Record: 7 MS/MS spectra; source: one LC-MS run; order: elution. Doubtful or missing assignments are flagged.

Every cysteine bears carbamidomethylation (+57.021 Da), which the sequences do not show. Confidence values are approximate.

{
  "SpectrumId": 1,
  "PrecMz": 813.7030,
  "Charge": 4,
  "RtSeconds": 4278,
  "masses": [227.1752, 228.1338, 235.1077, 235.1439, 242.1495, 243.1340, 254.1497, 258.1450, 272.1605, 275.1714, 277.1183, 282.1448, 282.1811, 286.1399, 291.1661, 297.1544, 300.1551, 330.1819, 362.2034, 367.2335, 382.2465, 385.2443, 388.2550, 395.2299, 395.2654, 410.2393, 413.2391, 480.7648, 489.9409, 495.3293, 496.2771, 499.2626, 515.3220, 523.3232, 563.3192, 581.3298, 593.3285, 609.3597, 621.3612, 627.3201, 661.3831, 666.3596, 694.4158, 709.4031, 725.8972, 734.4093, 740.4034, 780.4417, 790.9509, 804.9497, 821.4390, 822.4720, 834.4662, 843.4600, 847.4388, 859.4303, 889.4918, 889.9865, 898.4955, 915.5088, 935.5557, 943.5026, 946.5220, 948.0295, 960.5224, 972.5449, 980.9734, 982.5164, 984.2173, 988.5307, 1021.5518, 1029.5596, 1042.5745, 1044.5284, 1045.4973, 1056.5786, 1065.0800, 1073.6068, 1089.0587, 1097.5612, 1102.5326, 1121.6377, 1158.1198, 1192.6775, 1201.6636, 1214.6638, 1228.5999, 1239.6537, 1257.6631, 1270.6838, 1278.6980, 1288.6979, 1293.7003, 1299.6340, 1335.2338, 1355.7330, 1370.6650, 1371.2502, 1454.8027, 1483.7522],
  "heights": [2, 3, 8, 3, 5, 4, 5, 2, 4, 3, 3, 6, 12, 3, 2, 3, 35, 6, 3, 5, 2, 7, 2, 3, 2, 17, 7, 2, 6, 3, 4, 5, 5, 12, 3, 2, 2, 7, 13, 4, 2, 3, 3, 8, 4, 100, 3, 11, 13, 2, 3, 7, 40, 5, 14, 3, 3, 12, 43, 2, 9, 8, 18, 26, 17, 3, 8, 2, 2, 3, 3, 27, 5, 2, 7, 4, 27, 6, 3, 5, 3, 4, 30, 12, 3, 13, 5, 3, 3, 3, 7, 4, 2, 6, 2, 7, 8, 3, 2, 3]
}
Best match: EGLLPALQLWAYVQSIPEPDRVIIGMGKR via the M+2 peak - very high, 99%
Molecular formula: C149H241N39O40S | Explained intensity: 71% | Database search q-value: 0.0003
Peak assignments:
ion	m/z
y(6)	661.3831
y(9)^2	515.3220
y(11)^2	621.3612
y(13)^2	734.4093
y(13)^3	489.9409
y(14)^2	790.9509
y(15)^2	834.4662
y(16)^2	898.4955
y(17)^2	948.0295
y(18)^2	1029.5596
y(19)^2	1065.0800
y(20)^2	1158.1198
y(21)^2	1214.6638
y(22)^2	1278.6980
y(23)^2	1335.2338
y(25)^3	946.5220
y(26)^3	984.2173
b(3)	300.1551
b(4)	413.2391
b(6)	581.3298
b(7)	694.4158
b(8)	822.4720
b(9)	935.5557
b(10)	1121.6377
b(11)	1192.6775
b(12)	1355.7330
b(13)	1454.8027
y(13)-NH3^2	725.8972
y(16)-H2O^2	889.4918
y(16)-NH3^2	889.9865
b(3)-H2O	282.1448
b(4)-H2O	395.2299
b(6)-H2O	563.3192
b(25)-H2O^2	1371.2502
a(3)	272.1605
a(4)	385.2443
int(LL)	227.1752
int(VQ)	228.1338
int(AY)	235.1077
int(LQ)	242.1495
int(LPA)	282.1811
int(LLPA)	395.2654
int(PALQ)	410.2393
int(QLWA)	499.2626
int(PALQL)	523.3232
int(PALQLW)	709.4031

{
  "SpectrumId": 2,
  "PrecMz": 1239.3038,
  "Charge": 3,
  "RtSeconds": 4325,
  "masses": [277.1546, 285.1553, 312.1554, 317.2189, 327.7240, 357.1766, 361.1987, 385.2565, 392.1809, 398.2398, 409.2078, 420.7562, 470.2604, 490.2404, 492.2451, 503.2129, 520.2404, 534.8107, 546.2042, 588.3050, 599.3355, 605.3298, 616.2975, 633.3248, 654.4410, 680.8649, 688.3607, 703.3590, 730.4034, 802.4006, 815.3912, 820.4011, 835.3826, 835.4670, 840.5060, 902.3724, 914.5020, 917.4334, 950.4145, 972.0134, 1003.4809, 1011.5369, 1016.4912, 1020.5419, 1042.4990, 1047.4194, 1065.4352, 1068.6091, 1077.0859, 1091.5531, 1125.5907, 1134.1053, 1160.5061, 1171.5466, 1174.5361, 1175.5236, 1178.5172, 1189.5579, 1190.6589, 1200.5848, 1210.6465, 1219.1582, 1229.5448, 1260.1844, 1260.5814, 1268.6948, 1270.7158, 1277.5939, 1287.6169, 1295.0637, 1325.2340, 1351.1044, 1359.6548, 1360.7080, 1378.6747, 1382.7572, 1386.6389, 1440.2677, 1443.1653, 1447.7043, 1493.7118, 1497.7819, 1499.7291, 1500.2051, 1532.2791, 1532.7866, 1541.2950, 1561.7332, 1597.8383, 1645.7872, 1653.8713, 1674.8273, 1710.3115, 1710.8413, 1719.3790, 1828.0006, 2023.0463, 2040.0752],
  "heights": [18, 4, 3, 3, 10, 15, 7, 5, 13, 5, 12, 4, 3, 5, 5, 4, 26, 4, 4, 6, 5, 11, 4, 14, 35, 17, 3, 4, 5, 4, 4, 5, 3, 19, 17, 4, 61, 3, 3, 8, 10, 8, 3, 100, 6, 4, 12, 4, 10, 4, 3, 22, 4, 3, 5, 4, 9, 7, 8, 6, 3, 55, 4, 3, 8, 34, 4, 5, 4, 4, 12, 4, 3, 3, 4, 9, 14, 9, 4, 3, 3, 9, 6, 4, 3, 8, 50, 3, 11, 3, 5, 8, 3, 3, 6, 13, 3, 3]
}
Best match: YLDQISDDDIVGLNIPN(+0.98)GTPLVYELDADLRPLR via the M+2 peak - high, 90%
Molecular formula: C165H261N41O56 | Explained intensity: 80%
Peak assignments:
ion	m/z
y(3)	385.2565
y(5)	654.4410
y(5)^2	327.7240
y(7)	840.5060
y(7)^2	420.7562
y(9)	1068.6091
y(9)^2	534.8107
y(10)^2	599.3355
y(11)	1360.7080
y(11)^2	680.8649
y(12)^2	730.4034
y(14)^2	835.4670
y(16)	1828.0006
y(16)^2	914.5020
y(17)^2	972.0134
y(18)	2040.0752
y(18)^2	1020.5419
y(19)^2	1077.0859
y(20)^2	1134.1053
y(21)^2	1190.6589
y(22)^2	1219.1582
y(23)^2	1268.6948
y(24)^2	1325.2340
y(25)^2	1382.7572
y(26)^2	1440.2677
y(27)^2	1497.7819
y(28)^2	1541.2950
y(29)^2	1597.8383
y(31)^2	1719.3790
b(2)	277.1546
b(3)	392.1809
b(4)	520.2404
b(5)	633.3248
b(7)	835.3826
b(8)	950.4145
b(9)	1065.4352
b(10)	1178.5172
b(11)	1277.5939
b(13)	1447.7043
b(14)	1561.7332
b(15)	1674.8273
y(18)-NH3	2023.0463
y(18)-H2O^2	1011.5369
y(20)-NH3^2	1125.5907
y(22)-NH3^2	1210.6465
y(23)-NH3^2	1260.1844
y(28)-H2O^2	1532.2791
y(28)-NH3^2	1532.7866
y(31)-NH3^2	1710.8413
b(4)-NH3	503.2129
b(5)-NH3	616.2975
b(9)-H2O	1047.4194
b(10)-H2O	1160.5061
a(4)	492.2451
a(5)	605.3298
int(GLN)	285.1553
int(LDQ)	357.1766
int(GLNI)	398.2398
int(LDQI)	470.2604

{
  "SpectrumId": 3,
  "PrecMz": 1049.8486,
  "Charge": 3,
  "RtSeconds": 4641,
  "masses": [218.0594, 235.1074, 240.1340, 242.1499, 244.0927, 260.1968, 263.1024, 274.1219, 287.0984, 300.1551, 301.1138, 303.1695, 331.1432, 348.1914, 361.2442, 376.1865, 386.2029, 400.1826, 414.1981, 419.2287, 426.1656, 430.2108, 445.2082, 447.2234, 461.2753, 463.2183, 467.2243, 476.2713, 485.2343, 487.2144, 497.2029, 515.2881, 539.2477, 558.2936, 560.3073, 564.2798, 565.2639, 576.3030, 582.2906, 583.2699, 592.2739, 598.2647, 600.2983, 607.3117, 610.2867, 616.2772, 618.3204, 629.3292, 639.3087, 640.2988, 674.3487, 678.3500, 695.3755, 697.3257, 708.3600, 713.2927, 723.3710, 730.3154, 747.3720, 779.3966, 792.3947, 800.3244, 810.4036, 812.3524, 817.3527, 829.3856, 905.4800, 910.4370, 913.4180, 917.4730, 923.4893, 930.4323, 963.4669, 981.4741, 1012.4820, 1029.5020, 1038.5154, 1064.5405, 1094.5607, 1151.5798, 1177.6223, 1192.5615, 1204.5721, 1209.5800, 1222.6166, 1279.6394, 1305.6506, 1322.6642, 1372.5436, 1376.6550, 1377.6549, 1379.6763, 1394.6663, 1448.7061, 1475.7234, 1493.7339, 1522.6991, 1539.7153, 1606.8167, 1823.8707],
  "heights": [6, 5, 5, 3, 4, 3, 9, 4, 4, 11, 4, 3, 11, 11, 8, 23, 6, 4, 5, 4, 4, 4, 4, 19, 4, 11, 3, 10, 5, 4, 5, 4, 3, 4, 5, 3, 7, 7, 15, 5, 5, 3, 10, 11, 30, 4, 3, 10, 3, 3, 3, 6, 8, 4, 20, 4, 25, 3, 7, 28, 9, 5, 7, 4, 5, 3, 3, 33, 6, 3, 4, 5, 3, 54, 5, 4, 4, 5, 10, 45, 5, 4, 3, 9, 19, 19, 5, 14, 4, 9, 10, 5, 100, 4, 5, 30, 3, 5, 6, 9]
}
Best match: FDLAYISLDGNIGCLVN(+0.98)GAGLAMATMDTIK via the M+2 peak - high, 90%
Molecular formula: C137H221N33O45S3 | Explained intensity: 78%
Peak assignments:
ion	m/z
y(2)	260.1968
y(3)	361.2442
y(4)	476.2713
y(5)	607.3117
y(6)	708.3600
y(7)	779.3966
y(8)	910.4370
y(9)	981.4741
y(10)	1094.5607
y(11)	1151.5798
y(12)	1222.6166
y(13)	1279.6394
y(14)	1394.6663
y(15)	1493.7339
y(15)^2	747.3720
y(16)	1606.8167
y(18)	1823.8707
b(2)	263.1024
b(3)	376.1865
b(4)	447.2234
b(5)	610.2867
b(6)	723.3710
b(7)	810.4036
b(8)	923.4893
b(9)	1038.5154
b(11)	1209.5800
b(12)	1322.6642
b(13)	1379.6763
b(14)	1539.7153
y(9)-H2O	963.4669
y(14)-H2O	1376.6550
y(15)-H2O	1475.7234
b(5)-H2O	592.2739
b(7)-H2O	792.3947
b(8)-H2O	905.4800
b(11)-NH3	1192.5615
b(14)-NH3	1522.6991
a(2)	235.1074
a(3)	348.1914
a(4)	419.2287
a(5)	582.2906
a(6)	695.3755
int(GC)	218.0594
int(AGL)	242.1499
int(N(+0.98)GA)	244.0927
int(CL)	274.1219
int(DGN)	287.0984
int(DLA)	300.1551
int(N(+0.98)GAG)	301.1138
int(IGC)	331.1432
int(LDGN)	400.1826
int(GCLV)	430.2108
int(LAYI)	461.2753
int(DLAY)	463.2183
y(14)-H2O isotope	1377.6549

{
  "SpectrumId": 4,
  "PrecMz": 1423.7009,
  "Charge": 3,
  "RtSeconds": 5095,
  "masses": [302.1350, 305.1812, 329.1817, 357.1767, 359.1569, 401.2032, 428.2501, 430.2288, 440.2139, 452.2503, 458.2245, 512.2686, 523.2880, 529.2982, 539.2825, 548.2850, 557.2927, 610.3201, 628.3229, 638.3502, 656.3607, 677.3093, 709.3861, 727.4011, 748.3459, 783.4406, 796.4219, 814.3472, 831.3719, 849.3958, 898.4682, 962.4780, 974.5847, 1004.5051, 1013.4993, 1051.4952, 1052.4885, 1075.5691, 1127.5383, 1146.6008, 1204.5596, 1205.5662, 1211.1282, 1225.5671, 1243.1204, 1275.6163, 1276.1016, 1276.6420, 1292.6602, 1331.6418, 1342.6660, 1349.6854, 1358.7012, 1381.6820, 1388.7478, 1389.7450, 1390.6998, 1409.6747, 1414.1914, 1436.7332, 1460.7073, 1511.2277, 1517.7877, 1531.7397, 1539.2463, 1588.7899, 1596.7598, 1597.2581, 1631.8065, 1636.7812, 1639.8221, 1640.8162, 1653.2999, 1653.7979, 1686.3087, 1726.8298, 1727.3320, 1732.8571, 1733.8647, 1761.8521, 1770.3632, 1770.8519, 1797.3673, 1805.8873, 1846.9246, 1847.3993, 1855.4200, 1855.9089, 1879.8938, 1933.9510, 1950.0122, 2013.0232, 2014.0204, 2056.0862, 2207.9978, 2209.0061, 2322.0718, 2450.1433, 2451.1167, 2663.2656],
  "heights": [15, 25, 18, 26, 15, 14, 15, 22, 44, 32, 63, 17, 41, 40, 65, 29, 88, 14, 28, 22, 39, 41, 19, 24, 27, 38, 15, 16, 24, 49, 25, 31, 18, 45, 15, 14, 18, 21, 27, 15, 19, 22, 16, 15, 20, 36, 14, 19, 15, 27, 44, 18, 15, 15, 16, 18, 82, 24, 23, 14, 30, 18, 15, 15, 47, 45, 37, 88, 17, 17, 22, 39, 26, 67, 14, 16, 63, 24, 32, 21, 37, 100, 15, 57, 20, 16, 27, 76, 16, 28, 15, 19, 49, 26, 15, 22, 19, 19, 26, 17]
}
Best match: VTAEGVVASFIDGTTGVLVELNCETDFVSKNDDFLAFSAK via the M+3 peak - very high, 99%
Molecular formula: C189H293N45O65S | Explained intensity: 56% | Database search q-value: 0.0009
Peak assignments:
ion	m/z
y(3)	305.1812
y(4)	452.2503
y(5)	523.2880
y(7)	783.4406
y(8)	898.4682
y(9)	1013.4993
y(10)	1127.5383
y(11)^2	628.3229
y(12)	1342.6660
y(14)	1588.7899
y(19)	2207.9978
y(21)	2450.1433
y(21)^2	1225.5671
y(23)^2	1331.6418
y(25)^2	1409.6747
y(28)^2	1539.2463
y(29)^2	1596.7598
y(30)^2	1653.2999
y(31)^2	1726.8298
y(32)^2	1770.3632
y(33)^2	1805.8873
y(34)^2	1855.4200
b(4)	401.2032
b(5)	458.2245
b(6)	557.2927
b(7)	656.3607
b(8)	727.4011
y(32)-NH3^2	1761.8521
y(33)-NH3^2	1797.3673
b(5)-H2O	440.2139
b(6)-H2O	539.2825
b(7)-H2O	638.3502
b(8)-H2O	709.3861
b(9)-H2O	796.4219
a(5)	430.2288
a(6)	529.2982
int(TAE)	302.1350
int(ELN)	357.1767
int(TAEG)	359.1569
y(29)^2 isotope	1597.2581
y(30)^2 isotope	1653.7979
y(31)^2 isotope	1727.3320
y(32)^2 isotope	1770.8519
y(34)^2 isotope	1855.9089
y(19) isotope	2209.0061

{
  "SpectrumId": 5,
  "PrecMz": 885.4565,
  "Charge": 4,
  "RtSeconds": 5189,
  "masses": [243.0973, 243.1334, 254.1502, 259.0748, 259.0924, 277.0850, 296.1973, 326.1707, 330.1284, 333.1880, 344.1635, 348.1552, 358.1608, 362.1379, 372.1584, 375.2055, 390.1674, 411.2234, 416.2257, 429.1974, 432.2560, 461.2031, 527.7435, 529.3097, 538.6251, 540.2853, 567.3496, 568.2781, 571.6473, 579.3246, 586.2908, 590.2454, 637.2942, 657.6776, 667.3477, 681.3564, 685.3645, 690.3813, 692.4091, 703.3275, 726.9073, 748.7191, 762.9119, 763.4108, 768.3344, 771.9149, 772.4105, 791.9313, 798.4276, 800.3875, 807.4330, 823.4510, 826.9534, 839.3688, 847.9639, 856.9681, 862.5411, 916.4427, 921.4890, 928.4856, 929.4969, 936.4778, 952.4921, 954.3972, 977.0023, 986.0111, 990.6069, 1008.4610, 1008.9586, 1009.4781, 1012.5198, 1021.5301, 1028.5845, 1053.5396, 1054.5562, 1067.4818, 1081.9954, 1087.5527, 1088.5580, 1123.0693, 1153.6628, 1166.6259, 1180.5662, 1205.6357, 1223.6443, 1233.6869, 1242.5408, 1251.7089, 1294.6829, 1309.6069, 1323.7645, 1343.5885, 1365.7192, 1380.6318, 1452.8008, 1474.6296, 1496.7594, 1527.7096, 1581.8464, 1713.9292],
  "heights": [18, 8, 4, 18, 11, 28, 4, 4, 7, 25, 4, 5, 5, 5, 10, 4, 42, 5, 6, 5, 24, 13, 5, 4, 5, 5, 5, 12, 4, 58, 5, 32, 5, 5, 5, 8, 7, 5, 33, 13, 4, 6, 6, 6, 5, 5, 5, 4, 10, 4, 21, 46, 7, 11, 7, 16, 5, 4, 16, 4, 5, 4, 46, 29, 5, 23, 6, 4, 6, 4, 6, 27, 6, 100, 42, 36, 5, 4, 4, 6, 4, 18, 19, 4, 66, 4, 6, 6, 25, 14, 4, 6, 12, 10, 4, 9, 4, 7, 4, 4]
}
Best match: EM(+15.99)LPVVDKPLIQYAVEEAMAAGITEMIFVTGR via the M+1 peak - very high, 99%
Molecular formula: C158H257N37O48S3 | Explained intensity: 65% | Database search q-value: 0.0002
Peak assignments:
ion	m/z
y(3)	333.1880
y(4)	432.2560
y(5)	579.3246
y(6)	692.4091
y(7)	823.4510
y(8)	952.4921
y(9)	1053.5396
y(10)	1166.6259
y(11)	1223.6443
y(12)	1294.6829
y(13)	1365.7192
y(14)	1496.7594
b(2)	277.0850
b(3)	390.1674
b(5)	586.2908
b(6)	685.3645
b(7)	800.3875
b(8)	928.4856
b(11)	1251.7089
b(12)^2	690.3813
b(13)^2	771.9149
b(14)^2	807.4330
b(15)^2	856.9681
b(16)^2	921.4890
b(17)^2	986.0111
b(18)^2	1021.5301
y(11)-H2O	1205.6357
b(2)-H2O	259.0748
b(3)-CH4SO	326.1707
b(3)-H2O	372.1584
b(5)-H2O	568.2781
b(6)-H2O	667.3477
b(11)-H2O	1233.6869
b(13)-H2O^2	762.9119
b(14)-H2O^2	798.4276
b(15)-H2O^2	847.9639
b(17)-H2O^2	977.0023
b(18)-H2O^2	1012.5198
int(EE)	259.0924
int(PVV)	296.1973
int(EEA)	330.1284
int(VEE)	358.1608
int(TEM)	362.1379
int(PVVD)	411.2234
int(AVEE)	429.1974
b(13)-H2O^2 isotope	763.4108
b(13)^2 isotope	772.4105
b(8) isotope	929.4969

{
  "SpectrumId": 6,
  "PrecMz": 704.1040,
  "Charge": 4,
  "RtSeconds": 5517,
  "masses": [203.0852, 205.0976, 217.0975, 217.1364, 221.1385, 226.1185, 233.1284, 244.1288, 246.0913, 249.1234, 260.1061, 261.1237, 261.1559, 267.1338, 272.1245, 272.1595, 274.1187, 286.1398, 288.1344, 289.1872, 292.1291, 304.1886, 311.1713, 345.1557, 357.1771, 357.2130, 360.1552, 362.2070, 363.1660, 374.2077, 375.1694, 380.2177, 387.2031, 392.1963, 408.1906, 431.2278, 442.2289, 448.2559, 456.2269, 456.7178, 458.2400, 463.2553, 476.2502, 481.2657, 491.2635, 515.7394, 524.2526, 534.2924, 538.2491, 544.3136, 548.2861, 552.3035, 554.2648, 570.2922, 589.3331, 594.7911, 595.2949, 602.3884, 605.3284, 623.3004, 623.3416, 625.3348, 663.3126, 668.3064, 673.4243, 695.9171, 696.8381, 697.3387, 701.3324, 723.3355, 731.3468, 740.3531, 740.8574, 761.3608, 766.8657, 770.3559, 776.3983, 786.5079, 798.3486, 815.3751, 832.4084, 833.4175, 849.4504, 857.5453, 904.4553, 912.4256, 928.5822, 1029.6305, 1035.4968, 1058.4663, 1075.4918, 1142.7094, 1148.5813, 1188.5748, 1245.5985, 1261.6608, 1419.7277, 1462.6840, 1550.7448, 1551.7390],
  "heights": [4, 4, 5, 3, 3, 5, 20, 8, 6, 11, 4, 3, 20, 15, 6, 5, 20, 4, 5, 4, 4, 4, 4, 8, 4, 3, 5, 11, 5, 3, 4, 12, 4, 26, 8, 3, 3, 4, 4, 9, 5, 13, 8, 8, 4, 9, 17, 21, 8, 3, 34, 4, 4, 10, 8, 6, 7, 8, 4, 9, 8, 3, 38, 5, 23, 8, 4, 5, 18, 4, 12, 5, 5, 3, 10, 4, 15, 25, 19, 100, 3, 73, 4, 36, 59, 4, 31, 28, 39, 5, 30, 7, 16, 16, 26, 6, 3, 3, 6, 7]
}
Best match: FPDPLMNPYLGFSALLMAGLDGVMNK via the M+2 peak - high, 85%; or PFDPLMNPYLGFSALLMAGLDGVMNK via the M+2 peak - very low, 10%
Molecular formula: C129H199N29O35S3 | Explained intensity: 59% | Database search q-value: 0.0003
Peak assignments, taking the likeliest candidate:
ion	m/z
y(2)	261.1559
y(3)	392.1963
y(4)	491.2635
y(5)	548.2861
y(6)	663.3126
y(7)	776.3983
y(8)	833.4175
y(9)	904.4553
y(10)	1035.4968
y(11)	1148.5813
y(12)	1261.6608
y(14)	1419.7277
b(3)	360.1552
b(5)	570.2922
b(6)	701.3324
b(7)	815.3751
b(8)	912.4256
b(9)	1075.4918
b(10)	1188.5748
b(11)	1245.5985
b(14)	1550.7448
y(2)-NH3	244.1288
y(3)-NH3	375.1694
b(7)-NH3	798.3486
b(9)-NH3	1058.4663
a(2)	217.1364
int(MA)	203.0852
int(GF)	205.0976
int(PY-CO)	233.1284
int(MN)	246.0913
int(MAG)	260.1061
int(PY)	261.1237
int(DGV)	272.1245
int(SAL)	272.1595
int(GFS-H2O)	274.1187
int(GLD)	286.1398
int(GFS)	292.1291
int(AGLD)	357.1771
int(GFSA)	363.1660
int(PYL)	374.2077
int(PYLG)	431.2278
int(PLMN)	456.2269
int(PDPLM)	554.2648
int(PDPLMN)	668.3064
b(14) isotope	1551.7390

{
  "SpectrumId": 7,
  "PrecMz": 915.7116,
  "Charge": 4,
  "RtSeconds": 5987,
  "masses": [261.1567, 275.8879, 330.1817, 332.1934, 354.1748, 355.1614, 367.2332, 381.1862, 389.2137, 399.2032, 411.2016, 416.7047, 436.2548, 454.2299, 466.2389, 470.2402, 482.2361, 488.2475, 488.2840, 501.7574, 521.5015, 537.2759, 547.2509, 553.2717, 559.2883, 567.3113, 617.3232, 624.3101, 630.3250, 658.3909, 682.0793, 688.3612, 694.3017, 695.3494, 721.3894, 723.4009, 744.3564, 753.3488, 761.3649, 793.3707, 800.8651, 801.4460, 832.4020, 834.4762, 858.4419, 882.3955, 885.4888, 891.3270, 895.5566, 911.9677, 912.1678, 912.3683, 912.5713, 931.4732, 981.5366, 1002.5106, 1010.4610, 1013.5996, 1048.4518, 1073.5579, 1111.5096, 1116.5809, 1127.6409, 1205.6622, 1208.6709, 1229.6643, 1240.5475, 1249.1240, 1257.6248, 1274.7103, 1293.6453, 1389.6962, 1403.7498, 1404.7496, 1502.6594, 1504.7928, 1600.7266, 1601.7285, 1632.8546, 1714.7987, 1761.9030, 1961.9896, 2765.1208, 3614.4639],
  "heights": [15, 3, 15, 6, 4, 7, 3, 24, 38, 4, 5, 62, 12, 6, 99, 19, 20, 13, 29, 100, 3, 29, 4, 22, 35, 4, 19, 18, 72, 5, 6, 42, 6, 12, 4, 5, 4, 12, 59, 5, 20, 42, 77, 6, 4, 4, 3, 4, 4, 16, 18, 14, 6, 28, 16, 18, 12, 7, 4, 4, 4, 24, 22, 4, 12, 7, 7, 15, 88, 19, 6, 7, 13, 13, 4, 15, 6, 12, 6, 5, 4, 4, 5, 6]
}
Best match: none found

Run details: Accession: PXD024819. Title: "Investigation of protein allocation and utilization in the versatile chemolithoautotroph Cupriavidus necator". Taxon: Cupriavidus necator H16. Recorded for this sample: strain: H16 (DSM 428); genome: GCA_000009285.2; material: whole cells; setting: chemostat steady state; medium: minimal medium, ammonium limitation (fructose carbon source); dilution rate: 0.20 per hour. Enzymatic digestion was performed using trypsin. Mass spectrometer Q Exactive HF, fragmentation HCD.